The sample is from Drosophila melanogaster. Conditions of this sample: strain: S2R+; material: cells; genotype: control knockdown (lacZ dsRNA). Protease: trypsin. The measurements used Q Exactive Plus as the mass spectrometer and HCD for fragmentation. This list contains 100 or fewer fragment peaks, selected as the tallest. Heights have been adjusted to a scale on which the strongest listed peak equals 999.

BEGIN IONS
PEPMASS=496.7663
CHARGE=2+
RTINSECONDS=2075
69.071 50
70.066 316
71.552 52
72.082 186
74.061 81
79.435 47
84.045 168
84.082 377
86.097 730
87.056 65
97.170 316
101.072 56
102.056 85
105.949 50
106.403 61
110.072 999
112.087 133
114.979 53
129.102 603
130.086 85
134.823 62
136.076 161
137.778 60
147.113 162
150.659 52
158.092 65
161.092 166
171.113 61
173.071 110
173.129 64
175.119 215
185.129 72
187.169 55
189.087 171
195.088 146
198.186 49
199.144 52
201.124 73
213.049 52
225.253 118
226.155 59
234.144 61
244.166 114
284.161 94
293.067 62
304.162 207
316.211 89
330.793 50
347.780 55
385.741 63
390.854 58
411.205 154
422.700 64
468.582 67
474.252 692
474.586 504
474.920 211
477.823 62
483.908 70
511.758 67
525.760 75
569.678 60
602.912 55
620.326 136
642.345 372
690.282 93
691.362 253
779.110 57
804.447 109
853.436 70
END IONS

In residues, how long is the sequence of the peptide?
It has 10 residues.

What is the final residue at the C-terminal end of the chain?
The residue is lysine (K).

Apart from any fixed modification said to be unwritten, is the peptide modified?
Negative.

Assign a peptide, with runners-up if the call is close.
TSIASTSTPK (confidence 99%)

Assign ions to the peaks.
70.066 → immonium P
74.061 → a1
84.082 → immonium K-NH3
86.097 → immonium L/I
129.102 → y1-H2O
130.086 → y1-NH3
147.113 → y1
161.092 → a2
189.087 → b2
226.155 → y2-H2O
244.166 → y2
284.161 → b3-H2O
620.326 → y6
691.362 → y7
804.447 → y8

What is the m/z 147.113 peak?
The signal at m/z 147.113 corresponds to y1, namely the last residue (K), charge 1+.

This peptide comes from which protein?
Protein TAPT1 homolog (CG7218, Q9VED0), residues 547 to 556.

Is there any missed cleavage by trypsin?
No.